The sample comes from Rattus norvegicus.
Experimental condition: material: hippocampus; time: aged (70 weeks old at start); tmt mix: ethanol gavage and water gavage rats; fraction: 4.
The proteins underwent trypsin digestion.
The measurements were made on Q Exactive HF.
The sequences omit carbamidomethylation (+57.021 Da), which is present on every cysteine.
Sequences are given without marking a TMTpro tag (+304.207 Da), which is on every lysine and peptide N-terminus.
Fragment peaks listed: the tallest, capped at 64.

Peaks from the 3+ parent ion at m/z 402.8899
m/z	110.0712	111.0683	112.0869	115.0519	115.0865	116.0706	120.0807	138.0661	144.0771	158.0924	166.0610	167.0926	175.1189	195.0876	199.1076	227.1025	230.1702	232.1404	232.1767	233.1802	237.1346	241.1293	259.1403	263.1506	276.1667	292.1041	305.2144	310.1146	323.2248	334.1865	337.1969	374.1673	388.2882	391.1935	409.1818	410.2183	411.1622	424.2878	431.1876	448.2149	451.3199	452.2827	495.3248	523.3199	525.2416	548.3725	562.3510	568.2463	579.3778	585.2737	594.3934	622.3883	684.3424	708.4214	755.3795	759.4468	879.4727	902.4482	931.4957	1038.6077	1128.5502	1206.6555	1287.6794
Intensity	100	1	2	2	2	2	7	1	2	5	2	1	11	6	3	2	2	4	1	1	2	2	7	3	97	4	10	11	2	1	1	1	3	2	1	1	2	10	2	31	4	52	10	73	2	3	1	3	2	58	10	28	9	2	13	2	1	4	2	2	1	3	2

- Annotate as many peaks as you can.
  175.1189 = y1, 276.1667 = y2, 391.1935 = y3, 448.2149 = y4, 585.2737 = y5, 684.3424 = y6, 755.3795 = y7, 452.2827 = b1, 523.3199 = b2, 622.3883 = b3, 759.4468 = b4, 931.4957 = b6, 158.0924 = y1-NH3, 259.1403 = y2-NH3, 374.1673 = y3-NH3, 431.1876 = y4-NH3, 568.2463 = y5-NH3, 424.2878 = a1, 495.3248 = a2, 594.3934 = a3, 1206.6555 = parent, 167.0926 = internal-HG-CO, 195.0876 = internal-HG, 237.1346 = internal-VH, 310.1146 = internal-HGD, 409.1818 = internal-VHGD, 411.1622 = internal-HGDT, 110.0712 = immonium H, 112.0869 = immonium R-NH3, 120.0807 = immonium F, 305.2144 = whole tag

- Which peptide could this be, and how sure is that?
  FAVHGDTR
ID confidence: firm

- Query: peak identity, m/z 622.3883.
  m/z 622.3883 is identified as b3, representing the first 3 residues (FAV), charge 1+.